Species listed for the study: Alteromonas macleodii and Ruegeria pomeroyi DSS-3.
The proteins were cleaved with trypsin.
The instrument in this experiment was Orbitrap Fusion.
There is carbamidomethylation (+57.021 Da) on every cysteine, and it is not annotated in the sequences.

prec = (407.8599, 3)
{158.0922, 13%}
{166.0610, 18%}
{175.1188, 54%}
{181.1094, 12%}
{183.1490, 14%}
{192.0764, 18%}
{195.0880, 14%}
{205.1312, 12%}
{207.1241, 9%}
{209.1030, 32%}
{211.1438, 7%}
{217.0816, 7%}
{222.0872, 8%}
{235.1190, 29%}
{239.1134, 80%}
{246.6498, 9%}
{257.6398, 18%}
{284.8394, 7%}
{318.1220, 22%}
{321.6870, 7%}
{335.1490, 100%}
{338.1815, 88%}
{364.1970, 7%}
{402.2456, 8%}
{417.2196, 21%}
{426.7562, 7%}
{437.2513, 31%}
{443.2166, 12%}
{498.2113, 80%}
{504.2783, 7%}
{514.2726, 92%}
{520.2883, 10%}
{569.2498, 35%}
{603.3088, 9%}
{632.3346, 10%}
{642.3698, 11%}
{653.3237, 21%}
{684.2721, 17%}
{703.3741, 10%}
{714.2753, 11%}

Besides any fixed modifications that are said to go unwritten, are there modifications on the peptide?
No, none.

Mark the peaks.
y1+: 175.1188
y2+: 335.1490
y3+: 498.2113
y4+: 569.2498
y5+: 684.2721
b2+: 239.1134
b3+: 338.1815
b4+: 437.2513
b6+: 653.3237
y1-NH3+: 158.0922
y2-NH3+: 318.1220
b5-H2O+: 520.2883
internal TD: 217.0816

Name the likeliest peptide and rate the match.
THVVTDAYCR
Match confidence: near certain, 99%
Probable co-eluting peptide: AHPHYTAPLKPGQGR, 4+, precursor 408.22. Ions: b2+ 209.1030, y4+ 417.2196, b4+ 443.2166, y5+ 514.2726, y6+ 642.3698